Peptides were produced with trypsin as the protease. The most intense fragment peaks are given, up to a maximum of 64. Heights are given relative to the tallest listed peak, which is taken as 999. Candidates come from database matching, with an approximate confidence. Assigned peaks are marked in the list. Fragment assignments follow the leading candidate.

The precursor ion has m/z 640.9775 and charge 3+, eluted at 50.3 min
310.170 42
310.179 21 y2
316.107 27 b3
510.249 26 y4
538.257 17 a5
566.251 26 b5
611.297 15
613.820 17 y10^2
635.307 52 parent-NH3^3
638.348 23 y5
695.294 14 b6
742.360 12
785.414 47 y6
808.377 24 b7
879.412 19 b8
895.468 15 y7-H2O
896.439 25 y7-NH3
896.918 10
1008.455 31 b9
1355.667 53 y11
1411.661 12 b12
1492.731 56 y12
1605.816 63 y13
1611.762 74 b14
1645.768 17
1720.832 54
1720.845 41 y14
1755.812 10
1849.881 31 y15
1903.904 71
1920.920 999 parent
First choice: AEDLHELAEQFKAEYK
Conf.: near certain
PTMs: none | Calculated mass: 1919.9265 Da | Precursor mass error: -8.2 ppm | Share of listed intensity explained: 88% | Cleavages seen: 13 of 15 | Cleavage: one end was not made by the enzyme | Order not fixed by the main ion series: A13-E14, Y15-K16